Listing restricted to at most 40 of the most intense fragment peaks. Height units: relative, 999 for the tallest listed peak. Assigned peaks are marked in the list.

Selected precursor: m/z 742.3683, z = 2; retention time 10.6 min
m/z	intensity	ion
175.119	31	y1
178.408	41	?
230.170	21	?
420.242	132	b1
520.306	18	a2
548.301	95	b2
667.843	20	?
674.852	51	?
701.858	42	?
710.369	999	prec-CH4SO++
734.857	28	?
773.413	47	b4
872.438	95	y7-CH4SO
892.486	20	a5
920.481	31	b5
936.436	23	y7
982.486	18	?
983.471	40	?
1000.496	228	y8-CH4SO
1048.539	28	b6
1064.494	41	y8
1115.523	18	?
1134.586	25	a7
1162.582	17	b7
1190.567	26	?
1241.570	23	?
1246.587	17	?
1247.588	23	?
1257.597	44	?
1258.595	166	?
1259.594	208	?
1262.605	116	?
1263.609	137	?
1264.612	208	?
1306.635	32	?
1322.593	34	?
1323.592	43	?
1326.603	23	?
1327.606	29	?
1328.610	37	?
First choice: (tmtpro)-DQPQFQNM(ox)R, 0.90
PTMs: a TMTpro tag on the N-terminus and oxidation on M8 | Calculated mass: 1482.7210 Da | Precursor mass error: +0.7 ppm | Share of listed intensity explained: 56% | Bond coverage: 7 of 8

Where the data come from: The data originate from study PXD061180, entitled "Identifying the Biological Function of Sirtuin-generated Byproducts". Origin (species): Homo sapiens. Sample details: strain: HCT116; material: cell lysate; extract: soluble fraction after 48-58 °C heat gradient; multiplexed treatments: water control, O-acetyl-ADP-ribose, ADP-ribose, nicotinamide, NAD, AMP (1 mM each). Proteolysis: trypsin. Acquired on Orbitrap Fusion Lumos with HCD.